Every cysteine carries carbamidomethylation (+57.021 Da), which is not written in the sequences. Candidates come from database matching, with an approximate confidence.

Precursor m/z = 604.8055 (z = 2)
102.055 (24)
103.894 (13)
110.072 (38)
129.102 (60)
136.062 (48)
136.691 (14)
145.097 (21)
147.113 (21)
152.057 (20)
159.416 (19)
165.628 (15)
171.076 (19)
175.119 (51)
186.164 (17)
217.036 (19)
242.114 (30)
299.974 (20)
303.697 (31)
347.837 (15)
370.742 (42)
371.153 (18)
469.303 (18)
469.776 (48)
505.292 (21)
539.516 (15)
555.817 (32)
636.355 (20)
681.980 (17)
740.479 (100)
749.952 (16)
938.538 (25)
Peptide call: TAS(ph)EPNLKLR - very strong, 99%
Modifications: phosphorylation on S3
Molecular formula: C48H86N15O19P
Theoretical neutral mass: 1207.5962 Da
Precursor error: +0.2 ppm
Bonds covered: 2 of 9
Protein match: Histone deacetylase 4 (HDAC4, P56524)
Precursor neutral mass: 1207.596 Da
Order not shown by the fragments: T1-E4, P5-L9
Fragment matches: 740.479 [y6], 175.119 [y1], 469.776 [y8-H3PO4++], 370.742 [y6++], 555.817 [precursor-H3PO4++], 242.114 [b3-H3PO4], 938.538 [y8-H3PO4], 102.055 [imm E], 505.292 [y9-H3PO4++], 145.097 [a2], 371.153 [b4-H3PO4]

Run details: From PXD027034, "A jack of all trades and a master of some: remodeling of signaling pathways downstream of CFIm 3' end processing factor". Derived from Homo sapiens. Sample conditions: material: cultured cells (cell line). Recorded on Q Exactive HF.